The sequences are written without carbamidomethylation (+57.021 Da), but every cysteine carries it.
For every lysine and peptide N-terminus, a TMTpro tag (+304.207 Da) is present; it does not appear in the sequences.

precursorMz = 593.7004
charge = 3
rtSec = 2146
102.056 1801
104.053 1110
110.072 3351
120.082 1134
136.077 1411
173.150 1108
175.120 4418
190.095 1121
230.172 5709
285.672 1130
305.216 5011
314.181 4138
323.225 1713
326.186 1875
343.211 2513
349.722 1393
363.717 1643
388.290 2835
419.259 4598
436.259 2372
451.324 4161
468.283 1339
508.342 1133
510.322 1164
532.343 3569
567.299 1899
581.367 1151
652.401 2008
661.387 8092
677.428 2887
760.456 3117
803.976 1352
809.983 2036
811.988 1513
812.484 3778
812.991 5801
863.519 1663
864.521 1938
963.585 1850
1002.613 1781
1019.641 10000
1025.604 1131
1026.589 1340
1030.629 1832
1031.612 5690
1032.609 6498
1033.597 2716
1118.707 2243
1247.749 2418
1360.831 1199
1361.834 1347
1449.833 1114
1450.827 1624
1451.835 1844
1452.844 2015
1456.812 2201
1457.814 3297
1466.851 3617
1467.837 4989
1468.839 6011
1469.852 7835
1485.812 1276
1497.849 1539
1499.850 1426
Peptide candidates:
1. NIEVPFKPAR (99%)
Monoisotopic mass: 1778.0700 Da; Bonds covered: 6 of 9; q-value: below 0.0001; Stretches of unproven order: P5-K7, P8-A9
Annotated peaks:
m/z 175.12: y1+
m/z 343.21: y3+
m/z 1019.64: y6+
m/z 510.32: y6++
m/z 1118.71: y7+
m/z 1247.75: y8+
m/z 1360.83: y9+
m/z 419.26: b1+
m/z 532.34: b2+
m/z 661.39: b3+
m/z 760.46: b4+
m/z 326.19: y3-NH3+
m/z 1002.61: y6-NH3+
m/z 102.06: imm E
m/z 120.08: imm F
m/z 305.22: cleaved tag
m/z 1361.83: y9+ isotope

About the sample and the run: This one is from Mus musculus. Conditions of this sample: material: medial prefrontal cortex. Enzyme: trypsin. The measurements were made on Orbitrap Fusion Lumos.